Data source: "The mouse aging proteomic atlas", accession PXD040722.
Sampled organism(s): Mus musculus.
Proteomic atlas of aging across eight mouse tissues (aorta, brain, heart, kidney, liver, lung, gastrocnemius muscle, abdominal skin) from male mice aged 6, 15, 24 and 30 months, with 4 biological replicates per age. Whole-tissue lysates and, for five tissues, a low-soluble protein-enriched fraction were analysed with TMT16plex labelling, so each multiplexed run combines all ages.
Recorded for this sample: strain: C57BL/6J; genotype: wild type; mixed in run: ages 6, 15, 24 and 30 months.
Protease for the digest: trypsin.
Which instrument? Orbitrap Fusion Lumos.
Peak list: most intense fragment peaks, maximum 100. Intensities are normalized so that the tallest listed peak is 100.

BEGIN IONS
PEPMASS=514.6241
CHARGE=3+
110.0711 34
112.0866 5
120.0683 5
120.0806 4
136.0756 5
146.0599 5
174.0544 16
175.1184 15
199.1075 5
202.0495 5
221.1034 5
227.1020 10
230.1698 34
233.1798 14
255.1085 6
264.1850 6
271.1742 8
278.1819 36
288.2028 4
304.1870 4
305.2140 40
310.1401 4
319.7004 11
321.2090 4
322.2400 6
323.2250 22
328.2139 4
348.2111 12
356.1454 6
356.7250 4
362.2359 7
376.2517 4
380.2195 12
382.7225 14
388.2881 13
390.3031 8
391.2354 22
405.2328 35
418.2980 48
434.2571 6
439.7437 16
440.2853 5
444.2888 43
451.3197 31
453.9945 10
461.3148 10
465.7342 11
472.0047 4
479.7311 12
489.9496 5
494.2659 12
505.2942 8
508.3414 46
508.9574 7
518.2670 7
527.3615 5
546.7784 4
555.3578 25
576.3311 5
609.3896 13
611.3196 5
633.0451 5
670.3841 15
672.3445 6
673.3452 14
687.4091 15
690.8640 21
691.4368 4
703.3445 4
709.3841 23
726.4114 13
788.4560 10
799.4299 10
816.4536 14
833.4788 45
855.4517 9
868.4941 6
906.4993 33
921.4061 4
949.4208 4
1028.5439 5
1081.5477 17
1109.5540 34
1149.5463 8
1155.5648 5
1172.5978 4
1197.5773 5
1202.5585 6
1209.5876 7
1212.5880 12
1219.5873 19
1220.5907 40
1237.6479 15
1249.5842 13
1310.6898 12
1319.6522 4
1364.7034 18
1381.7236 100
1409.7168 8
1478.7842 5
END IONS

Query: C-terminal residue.
K, lysine.

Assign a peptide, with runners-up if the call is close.
  (+304.21)-RPEEW(+31.99)GK(+304.21), probability 90%

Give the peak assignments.
y1	451.3197
y2	508.3414
y3	726.4114
y4	855.4517
y6	1081.5477
b1	461.3148
b3	687.4091
b4	816.4536
y3-NH3	709.3841
b2-NH3++	271.1742
b3-NH3	670.3841
b4-NH3	799.4299
a4	788.4560
immonium R-NH3	112.0866
whole tag	305.2140

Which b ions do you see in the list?
b1, b3 and b4.

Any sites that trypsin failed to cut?
No site was missed.